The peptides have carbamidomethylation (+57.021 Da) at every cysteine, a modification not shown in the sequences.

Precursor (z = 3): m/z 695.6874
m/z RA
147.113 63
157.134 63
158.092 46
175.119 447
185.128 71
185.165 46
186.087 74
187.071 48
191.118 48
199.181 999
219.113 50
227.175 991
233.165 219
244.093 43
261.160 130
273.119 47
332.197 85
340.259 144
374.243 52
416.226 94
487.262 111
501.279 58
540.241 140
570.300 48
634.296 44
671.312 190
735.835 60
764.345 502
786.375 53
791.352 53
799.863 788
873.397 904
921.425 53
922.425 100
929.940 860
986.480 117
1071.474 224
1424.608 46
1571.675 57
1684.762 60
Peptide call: LLLFAGENRPSFAESYDR - confident, 99%
Mods: none
Formula: C94H141N25O29
Monoisotopic mass: 2084.0327 Da
Error: +3.7 ppm
Cleavages seen: 10 of 17
Source protein: AMP-dependent synthetase and ligase (Cthe_3124, A3DK40)
Protein positions: 151-168
Taxon: Acetivibrio thermocellus
Order not fixed by the main ion series: N8-R9, P10-E14, S15-D17
Fragment matches:
a2: 199.181
b2: 227.175
y15++: 873.397
y16++: 929.940
y14++: 799.863
y13++: 764.345
y1: 175.119
y9: 1071.474
internal LF-CO: 233.165
y11++: 671.312
b3: 340.259
y4: 540.241
internal LF: 261.160
y17++: 986.480
internal LFA: 332.197
y12++: 735.835
y16-NH3++: 921.425
y14-NH3++: 791.352
internal LLF: 374.243
internal FA: 219.113
internal GE: 187.071
internal FA-CO: 191.118
y2-NH3: 273.119
y1-NH3: 158.092
internal EN: 244.093

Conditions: Sample details: organism: SEM1b microbial consortium (Ruminiclostridium thermocellum, Coprothermobacter proteolyticus, Methanothermobacter thermautotrophicus and others); material: cells from culture; medium: spruce cellulose medium; time: 23 h. Enzyme: trypsin. Instrument = Q Exactive; fragmentation = HCD.